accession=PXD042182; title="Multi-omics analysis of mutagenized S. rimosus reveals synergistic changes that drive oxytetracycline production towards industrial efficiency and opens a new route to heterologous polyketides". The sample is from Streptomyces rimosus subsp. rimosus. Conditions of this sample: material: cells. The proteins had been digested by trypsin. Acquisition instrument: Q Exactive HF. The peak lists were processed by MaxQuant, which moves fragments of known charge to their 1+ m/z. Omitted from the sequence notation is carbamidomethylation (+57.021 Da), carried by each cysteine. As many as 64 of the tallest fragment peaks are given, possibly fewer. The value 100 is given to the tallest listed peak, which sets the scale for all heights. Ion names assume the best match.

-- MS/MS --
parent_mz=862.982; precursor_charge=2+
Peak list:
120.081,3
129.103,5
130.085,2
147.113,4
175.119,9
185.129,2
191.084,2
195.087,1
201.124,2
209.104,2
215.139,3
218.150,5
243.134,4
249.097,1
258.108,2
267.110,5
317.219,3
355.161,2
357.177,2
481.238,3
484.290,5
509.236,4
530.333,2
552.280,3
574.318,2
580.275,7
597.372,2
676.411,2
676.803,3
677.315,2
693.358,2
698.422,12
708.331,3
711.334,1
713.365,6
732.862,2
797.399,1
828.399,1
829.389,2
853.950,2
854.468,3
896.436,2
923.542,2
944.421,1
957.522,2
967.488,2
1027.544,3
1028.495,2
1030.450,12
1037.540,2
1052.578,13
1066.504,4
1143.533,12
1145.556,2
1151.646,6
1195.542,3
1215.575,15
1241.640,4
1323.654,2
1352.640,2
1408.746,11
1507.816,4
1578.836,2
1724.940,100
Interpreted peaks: 1052.578 (b9) | 698.422 (b6) | 1408.746 (b12) | 1151.646 (b10) | 484.290 (b4) | 129.103 (y1-H2O) | 218.150 (y2) | 147.113 (y1) | 1507.816 (b13) | 854.468 (prec-NH3^2) | 1027.544 (y9) | 317.219 (y3) | 597.372 (b5) | 355.161 (internal-PQE) | 130.085 (y1-NH3) | 923.542 (b8) | 574.318 (y5) | 201.124 (y2-NH3) | 357.177 (internal-QEV) | 711.334 (internal-PQEVQE)
ID: RVLDITPQEVQEVAK [near certain, 99%]
Modified residues: none; Formula: C75H129N21O25; Calculated mass: 1723.9468 Da; Bond coverage: 9 of 14; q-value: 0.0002; Measured neutral mass: 1723.949 Da; Residues the ladder does not order: R1-D4, P7-Q8, Q11-E12